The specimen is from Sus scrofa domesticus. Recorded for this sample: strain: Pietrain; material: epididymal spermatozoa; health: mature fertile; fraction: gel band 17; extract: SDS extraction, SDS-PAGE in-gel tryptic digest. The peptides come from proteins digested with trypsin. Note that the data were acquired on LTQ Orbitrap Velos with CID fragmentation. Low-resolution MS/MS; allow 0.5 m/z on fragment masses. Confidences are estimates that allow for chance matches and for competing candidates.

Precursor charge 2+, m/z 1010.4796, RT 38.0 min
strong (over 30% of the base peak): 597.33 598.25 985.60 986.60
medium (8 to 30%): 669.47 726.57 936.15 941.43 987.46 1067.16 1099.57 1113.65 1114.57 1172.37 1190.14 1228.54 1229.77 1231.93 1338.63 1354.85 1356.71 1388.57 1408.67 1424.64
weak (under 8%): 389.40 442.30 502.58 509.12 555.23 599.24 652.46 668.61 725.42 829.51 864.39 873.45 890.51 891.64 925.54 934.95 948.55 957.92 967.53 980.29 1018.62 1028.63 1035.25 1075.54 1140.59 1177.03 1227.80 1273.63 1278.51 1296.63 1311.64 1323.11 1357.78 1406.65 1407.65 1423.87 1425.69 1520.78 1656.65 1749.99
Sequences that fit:
- ATSEIYQNQPYGAPGGNPR (99%)
Mods: none
Matched intensity: 40%
Bonds covered: 9 of 18
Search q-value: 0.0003
Order not fixed by the main ion series: A1-E4, Y6-Q7, P10-Y11, G15-R19
Fragment assignments:
597.33  y6
668.61  y7
725.42  y8
985.60  y10
1113.65  y11
1227.80  y12
389.40  b4
502.58  b5
1423.87  b13
1520.78  b14
967.53  y10-H2O
1338.63  y13-NH3
890.51  b8-NH3
1018.62  b9-NH3
1278.51  b11-NH3
1406.65  b13-NH3
598.25  y6 M+1